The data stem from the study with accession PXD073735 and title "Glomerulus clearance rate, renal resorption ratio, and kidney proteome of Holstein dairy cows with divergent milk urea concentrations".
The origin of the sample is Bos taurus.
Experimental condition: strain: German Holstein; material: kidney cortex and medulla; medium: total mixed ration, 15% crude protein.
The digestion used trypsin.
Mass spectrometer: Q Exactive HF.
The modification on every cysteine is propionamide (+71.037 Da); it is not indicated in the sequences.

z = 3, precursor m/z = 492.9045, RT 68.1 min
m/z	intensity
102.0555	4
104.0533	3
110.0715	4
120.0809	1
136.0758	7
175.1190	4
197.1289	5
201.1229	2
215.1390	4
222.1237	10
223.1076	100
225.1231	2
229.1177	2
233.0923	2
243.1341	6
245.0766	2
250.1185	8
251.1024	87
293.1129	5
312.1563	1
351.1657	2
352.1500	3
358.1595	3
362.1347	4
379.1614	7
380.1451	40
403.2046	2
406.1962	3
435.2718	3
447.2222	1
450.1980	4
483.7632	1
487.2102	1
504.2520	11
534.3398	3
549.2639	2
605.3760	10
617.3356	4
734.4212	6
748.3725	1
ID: IDELEEMLTNNR - high, 90%
Modified residues: none
Calculated monoisotopic mass: 1475.6926 Da
Cleavages seen: 7 of 11
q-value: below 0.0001
Protein's organism: Bos taurus
Order not shown by the fragments: I1-D2, L4-E6
Fragment assignments:
102.0555	4	Imm-E
104.0533	3	Imm-M
110.0715	4	n/a
120.0809	1	n/a
136.0758	7	n/a
175.1190	4	y_1
197.1289	5	n/a
201.1229	2	a_2
215.1390	4	n/a
222.1237	10	n/a
223.1076	100	n/a
225.1231	2	n/a
229.1177	2	b_2
233.0923	2	n/a
243.1341	6	n/a
245.0766	2	n/a
250.1185	8	n/a
251.1024	87	n/a
293.1129	5	n/a
312.1563	1	n/a
351.1657	2	n/a
352.1500	3	n/a
358.1595	3	b_3
362.1347	4	n/a
379.1614	7	n/a
380.1451	40	n/a
403.2046	2	y_3
406.1962	3	n/a
435.2718	3	n/a
447.2222	1	n/a
450.1980	4	n/a
483.7632	1	n/a
487.2102	1	n/a
504.2520	11	y_4
534.3398	3	n/a
549.2639	2	n/a
605.3760	10	n/a
617.3356	4	y_5
734.4212	6	n/a
748.3725	1	y_6